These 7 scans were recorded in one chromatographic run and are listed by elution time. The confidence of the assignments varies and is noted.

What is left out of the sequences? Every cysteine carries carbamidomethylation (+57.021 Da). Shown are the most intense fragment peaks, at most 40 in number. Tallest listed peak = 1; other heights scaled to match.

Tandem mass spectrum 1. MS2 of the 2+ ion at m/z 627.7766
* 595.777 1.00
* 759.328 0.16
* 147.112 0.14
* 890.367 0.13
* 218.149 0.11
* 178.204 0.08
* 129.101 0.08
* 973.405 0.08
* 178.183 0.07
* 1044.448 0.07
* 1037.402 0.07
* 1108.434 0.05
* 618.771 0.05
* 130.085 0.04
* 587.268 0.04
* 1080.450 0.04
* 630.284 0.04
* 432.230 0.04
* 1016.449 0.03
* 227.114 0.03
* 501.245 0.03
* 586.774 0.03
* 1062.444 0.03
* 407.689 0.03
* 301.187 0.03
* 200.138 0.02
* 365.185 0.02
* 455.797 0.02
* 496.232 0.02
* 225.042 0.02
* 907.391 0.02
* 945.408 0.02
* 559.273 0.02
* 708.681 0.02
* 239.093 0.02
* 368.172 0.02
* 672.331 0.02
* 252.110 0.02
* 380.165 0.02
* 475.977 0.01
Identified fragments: 147.112 = y1 +K; 218.149 = y2 +A; 365.185 = y3 +M(+15.99); 496.232 = y4 +M; 501.245 = b4; 630.284 = b5 +E; 759.328 = b6 +E; 380.165 = b6++; 890.367 = b7 +M; 1037.402 = b8 +M(+15.99); 1108.434 = b9 +A; 129.101 = y1-H2O; 130.085 = y1-NH3; 200.138 = y2-H2O; 301.187 = y3-CH4SO; 432.230 = y4-CH4SO; 227.114 = b2-NH3; 973.405 = b8-CH4SO; 1044.448 = b9-CH4SO; 1080.450 = a9; 595.777 = prec-CH4SO++; 618.771 = prec-H2O++
Top hit: SRQEEEMM(+15.99)AK
How sure: 99%
Not ruled out: nothing close
Modifications: oxidation on M8; Bonds covered: 6 of 9; Protein match: Myosin-9 (MYH9, P35579); Protein's organism: Homo sapiens

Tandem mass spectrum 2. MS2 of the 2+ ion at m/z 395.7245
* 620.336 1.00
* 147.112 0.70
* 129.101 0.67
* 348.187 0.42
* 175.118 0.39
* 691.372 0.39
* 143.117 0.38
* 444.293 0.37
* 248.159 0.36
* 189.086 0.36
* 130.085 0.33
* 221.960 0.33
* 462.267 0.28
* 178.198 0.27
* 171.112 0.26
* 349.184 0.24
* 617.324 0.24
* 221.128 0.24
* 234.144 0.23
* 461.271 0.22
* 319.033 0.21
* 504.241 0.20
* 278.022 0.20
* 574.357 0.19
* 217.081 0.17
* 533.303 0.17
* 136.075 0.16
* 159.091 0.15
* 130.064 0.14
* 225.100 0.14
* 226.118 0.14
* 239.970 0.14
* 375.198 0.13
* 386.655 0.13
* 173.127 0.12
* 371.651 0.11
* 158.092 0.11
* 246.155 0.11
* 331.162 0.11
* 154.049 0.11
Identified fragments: 175.118 = y1 +R; 349.184 = y3 +SS; 462.267 = y4 +L; 533.303 = y5 +A; 620.336 = y6 +S; 691.372 = y7 +A; 171.112 = b2 +VA; 158.092 = y1-NH3; 143.117 = a2
Top hit: VASALSSR
How sure: 99%
Not ruled out: nothing close
Modifications: none; Bonds covered: 6 of 7

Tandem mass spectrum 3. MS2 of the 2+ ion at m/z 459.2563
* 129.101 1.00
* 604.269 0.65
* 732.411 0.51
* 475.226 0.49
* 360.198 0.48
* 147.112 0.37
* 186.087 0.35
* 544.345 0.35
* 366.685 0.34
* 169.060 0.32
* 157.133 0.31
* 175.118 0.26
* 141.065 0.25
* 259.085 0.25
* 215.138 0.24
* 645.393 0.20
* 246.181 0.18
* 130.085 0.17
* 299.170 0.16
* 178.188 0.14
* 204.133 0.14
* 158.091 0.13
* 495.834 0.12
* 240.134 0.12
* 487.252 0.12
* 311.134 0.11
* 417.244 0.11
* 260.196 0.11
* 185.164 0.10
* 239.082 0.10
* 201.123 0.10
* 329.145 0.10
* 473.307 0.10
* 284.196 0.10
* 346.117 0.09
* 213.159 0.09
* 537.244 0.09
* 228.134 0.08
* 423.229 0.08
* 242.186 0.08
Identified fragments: 147.112 = y1 +K; 246.181 = y2 +V; 473.307 = y4 +NL; 544.345 = y5 +A; 645.393 = y6 +T; 186.087 = b2 +AN; 129.101 = y1-H2O; 130.085 = y1-NH3; 169.060 = b2-NH3; 158.091 = a2; 299.170 = internal-ANL
Top hit: ANSTANLVK
How sure: 99%
Not ruled out: nothing close
Modifications: none; Bonds covered: 6 of 8

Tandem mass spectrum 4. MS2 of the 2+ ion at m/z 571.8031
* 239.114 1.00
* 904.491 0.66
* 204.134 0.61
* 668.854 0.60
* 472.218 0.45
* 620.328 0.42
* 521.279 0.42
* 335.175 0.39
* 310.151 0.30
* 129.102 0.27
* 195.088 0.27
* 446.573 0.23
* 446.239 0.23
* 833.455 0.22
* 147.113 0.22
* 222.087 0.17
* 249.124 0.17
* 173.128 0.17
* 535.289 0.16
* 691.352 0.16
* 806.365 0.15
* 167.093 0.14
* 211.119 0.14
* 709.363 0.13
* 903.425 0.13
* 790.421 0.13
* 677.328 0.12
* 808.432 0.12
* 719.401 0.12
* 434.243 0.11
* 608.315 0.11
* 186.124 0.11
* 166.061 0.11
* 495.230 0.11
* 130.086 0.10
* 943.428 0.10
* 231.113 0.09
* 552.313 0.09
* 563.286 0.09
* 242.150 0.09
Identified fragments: 147.113 = y1 +K; 204.134 = y2 +G; 335.175 = y3 +M; 434.243 = y4 +V; 535.289 = y5 +T; 833.455 = y8 +NAL; 904.491 = y9 +A; 521.279 = y10++ +H; 239.114 = b2 +TH; 310.151 = b3 +A; 495.230 = b5 +NA; 608.315 = b6 +L; 709.363 = b7 +T; 808.432 = b8 +V; 129.102 = y1-H2O; 130.086 = y1-NH3; 186.124 = y2-H2O; 691.352 = b7-H2O; 790.421 = b8-H2O; 211.119 = a2; 563.286 = prec-NH3++
Top hit: THANALTVMGK
How sure: 99%
Not ruled out: nothing close
Modifications: none; Bonds covered: 9 of 10; Protein match: Band 3 anion transport protein (SLC4A1, P02730); Protein's organism: Homo sapiens

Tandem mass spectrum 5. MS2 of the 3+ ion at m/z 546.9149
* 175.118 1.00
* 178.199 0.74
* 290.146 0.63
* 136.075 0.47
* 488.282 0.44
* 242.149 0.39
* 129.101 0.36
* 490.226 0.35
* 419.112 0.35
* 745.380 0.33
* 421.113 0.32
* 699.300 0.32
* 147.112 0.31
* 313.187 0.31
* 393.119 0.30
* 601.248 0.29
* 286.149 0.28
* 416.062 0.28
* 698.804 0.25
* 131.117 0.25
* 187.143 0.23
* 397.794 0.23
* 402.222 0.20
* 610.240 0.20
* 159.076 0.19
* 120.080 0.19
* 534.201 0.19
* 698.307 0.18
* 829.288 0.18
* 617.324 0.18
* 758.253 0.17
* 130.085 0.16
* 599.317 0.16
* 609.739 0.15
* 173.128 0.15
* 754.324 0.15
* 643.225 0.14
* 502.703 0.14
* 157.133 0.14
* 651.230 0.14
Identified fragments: 175.118 = y1 +R; 290.146 = y2 +D; 490.226 = y4 +AE; 643.225 = y5 +E(+23.96); 758.253 = y6 +D; 829.288 = y7 +A; 699.300 = y12++; 242.149 = b2 +IQ; 313.187 = b3 +A; 534.201 = y9-H2O++; 754.324 = y13-H2O++
Top hit: IQALQQQADEAEDR with an aluminium ion in place of three protons (+23.958 Da) (unlocalised)
How sure: 90%
Not ruled out: nothing close
Protein match: Tropomyosin alpha-4 chain (TPM4, P67936); Protein's organism: Homo sapiens

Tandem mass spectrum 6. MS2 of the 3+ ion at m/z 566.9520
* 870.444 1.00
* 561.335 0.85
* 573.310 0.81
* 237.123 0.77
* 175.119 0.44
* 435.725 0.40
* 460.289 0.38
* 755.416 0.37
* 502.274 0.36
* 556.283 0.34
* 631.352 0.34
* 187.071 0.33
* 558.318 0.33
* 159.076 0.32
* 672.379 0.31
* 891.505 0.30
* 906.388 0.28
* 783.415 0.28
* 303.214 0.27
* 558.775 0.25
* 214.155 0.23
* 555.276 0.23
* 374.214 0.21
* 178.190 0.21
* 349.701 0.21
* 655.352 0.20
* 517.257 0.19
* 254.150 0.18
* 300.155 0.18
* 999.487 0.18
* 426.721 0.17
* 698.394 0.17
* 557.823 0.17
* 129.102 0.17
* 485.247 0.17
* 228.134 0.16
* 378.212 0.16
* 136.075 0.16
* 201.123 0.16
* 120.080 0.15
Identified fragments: 175.119 = y1 +R; 374.214 = y3 +QA; 502.274 = y4 +Q; 573.310 = y5 +A; 672.379 = y6 +V; 187.071 = b2 +DA; 300.155 = b3 +L; 555.276 = b6 +SS(-18.01)V; 485.247 = y4-NH3; 556.283 = y5-NH3; 655.352 = y6-NH3; 783.415 = y7-NH3; 870.444 = y8-NH3; 435.725 = y8-NH3++; 999.487 = y9-NH3; 159.076 = a2; 201.123 = internal-LS; 228.134 = internal-VQ
Top hit: DALSS(-18.01)VQESQVAQQAR
How sure: 25%
Not ruled out: DALS(-18.01)SVQESQVAQQAR, probability 25%; DALSSVQES(-18.01)QVAQQAR, probability 20%; DALSSVQE(-18.01)SQVAQQAR, probability 20%
Localization is not certain.
Protein match: Apolipoprotein C-III (APOC3, P02656); Protein's organism: Homo sapiens

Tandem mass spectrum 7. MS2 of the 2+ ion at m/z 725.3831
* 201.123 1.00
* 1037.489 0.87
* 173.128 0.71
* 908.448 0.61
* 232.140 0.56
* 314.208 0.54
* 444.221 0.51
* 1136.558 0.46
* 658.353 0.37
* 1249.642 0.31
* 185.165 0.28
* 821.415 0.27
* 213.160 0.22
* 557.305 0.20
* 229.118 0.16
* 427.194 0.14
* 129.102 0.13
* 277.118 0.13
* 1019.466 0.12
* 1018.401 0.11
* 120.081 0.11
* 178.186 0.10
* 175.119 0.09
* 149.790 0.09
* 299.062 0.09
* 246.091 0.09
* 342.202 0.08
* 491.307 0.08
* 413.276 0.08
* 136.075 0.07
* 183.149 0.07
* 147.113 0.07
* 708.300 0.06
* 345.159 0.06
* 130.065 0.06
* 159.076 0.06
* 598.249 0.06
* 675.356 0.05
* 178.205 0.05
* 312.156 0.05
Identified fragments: 175.119 = y1 +R; 232.140 = y2 +G; 444.221 = y4 +PD; 557.305 = y5 +L; 658.353 = y6 +T; 821.415 = y7 +Y; 908.448 = y8 +S; 1037.489 = y9 +E; 1136.558 = y10 +V; 1249.642 = y11 +L; 201.123 = b2 +TV; 314.208 = b3 +L; 413.276 = b4 +V; 427.194 = y4-NH3; 173.128 = a2; 185.165 = internal-VL-CO; 213.160 = internal-VL; 229.118 = internal-VE; 342.202 = internal-LVE; 136.075 = Imm-Y
Top hit: TVLVESYTLPDGR
How sure: 99%
Not ruled out: nothing close
Modifications: none; Bonds covered: 10 of 12; Protein match: Actin-related protein 2 (ACTR2, P61160); Protein's organism: Homo sapiens

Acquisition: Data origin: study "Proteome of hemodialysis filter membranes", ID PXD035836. Taxon: Homo sapiens. Conditions of this sample: material: hemodialysis membrane eluate; clinical group: end stage renal disease; treatment: hemodialysis; extract: chaotropic buffer elution; method: Orbitrap Fusion Lumos. Digestion of the proteins employed trypsin. The experiment used HCD for fragmentation.